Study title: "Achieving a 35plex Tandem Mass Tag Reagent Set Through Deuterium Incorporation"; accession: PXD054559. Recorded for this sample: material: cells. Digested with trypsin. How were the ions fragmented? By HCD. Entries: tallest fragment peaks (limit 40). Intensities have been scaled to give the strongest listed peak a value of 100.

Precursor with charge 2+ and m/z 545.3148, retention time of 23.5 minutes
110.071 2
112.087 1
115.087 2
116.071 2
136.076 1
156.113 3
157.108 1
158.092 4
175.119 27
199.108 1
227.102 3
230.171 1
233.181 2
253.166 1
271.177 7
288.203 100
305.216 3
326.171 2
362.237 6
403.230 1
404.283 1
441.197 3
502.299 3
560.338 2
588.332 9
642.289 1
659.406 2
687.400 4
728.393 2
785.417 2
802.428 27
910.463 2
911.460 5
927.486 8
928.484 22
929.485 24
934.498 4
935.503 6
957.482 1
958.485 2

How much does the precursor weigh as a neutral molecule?
Take the m/z, subtract 1.00728, multiply what remains by 2, and you get 1088.615 Da.

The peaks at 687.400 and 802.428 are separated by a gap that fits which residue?
The residue matching the gap of 115.028 is aspartate (D), residue mass 115.027.

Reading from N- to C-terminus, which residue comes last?
Arginine, i.e. R.

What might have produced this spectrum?
[TMTpro]-GPEVDIR 0.95

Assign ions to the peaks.
175.119 (y1); 288.203 (y2); 403.230 (y3); 502.299 (y4); 728.393 (y6); 362.237 (b1); 588.332 (b3); 687.400 (b4); 802.428 (b5); 157.108 (y1-H2O); 158.092 (y1-NH3); 271.177 (y2-NH3); 560.338 (a3); 659.406 (a4); 199.108 (internal PE-CO); 227.102 (internal PE); 326.171 (internal PEV); 441.197 (internal PEVD); 112.087 (Imm-R-NH3); 305.216 (tag ion)

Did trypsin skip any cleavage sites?
No missed cleavages.

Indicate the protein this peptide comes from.
Neuroblast differentiation-associated protein AHNAK (AHNAK, Q09666), residues 2994 to 3000.